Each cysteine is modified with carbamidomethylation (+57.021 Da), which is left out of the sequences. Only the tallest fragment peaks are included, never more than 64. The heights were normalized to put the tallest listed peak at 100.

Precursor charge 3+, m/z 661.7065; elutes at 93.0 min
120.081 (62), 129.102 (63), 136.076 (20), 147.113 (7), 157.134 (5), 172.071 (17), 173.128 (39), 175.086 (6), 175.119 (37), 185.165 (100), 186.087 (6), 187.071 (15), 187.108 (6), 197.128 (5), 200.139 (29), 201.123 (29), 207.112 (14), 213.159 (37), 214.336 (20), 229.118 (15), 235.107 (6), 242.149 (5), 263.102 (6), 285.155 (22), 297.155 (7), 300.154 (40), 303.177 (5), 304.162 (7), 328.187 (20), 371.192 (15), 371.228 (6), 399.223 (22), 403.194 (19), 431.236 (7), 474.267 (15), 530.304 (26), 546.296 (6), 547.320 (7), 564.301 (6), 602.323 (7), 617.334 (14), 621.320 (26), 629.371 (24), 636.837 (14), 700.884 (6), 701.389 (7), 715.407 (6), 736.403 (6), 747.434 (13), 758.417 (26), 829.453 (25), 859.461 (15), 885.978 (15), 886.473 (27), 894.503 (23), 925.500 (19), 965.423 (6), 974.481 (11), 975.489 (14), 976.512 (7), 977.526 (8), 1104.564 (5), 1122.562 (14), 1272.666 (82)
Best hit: LVDAIAKPAQFAEVVQQR (firm, 99%)
Modified residues: none | Chemical formula: C89H147N25O26 | Calculated mass: 1982.0949 Da
Peaks accounted for: 120.081 is imm(F) | 175.119 is y1+ | 185.165 is a2+ | 187.071 is int DA | 200.139 is int AK | 201.123 is int EV-CO | 213.159 is b2+ | 229.118 is int EV | 297.155 is int PAQ | 300.154 is int DAI | 303.177 is y2+ | 328.187 is b3+ | 371.192 is int DAIA | 371.228 is a4+ | 399.223 is b4+ | 431.236 is y3+ | 530.304 is y4+ | 629.371 is y5+ | 636.837 is y11++ | 700.884 is y12++ | 701.389 is y12++ iso1 | 736.403 is y13++ | 758.417 is y6+ | 829.453 is y7+ | 885.978 is y16++ | 886.473 is y16++ iso1 | 976.512 is y8+ | 1272.666 is y11+

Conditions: Digestion was done with trypsin. Data acquired on Q Exactive HF.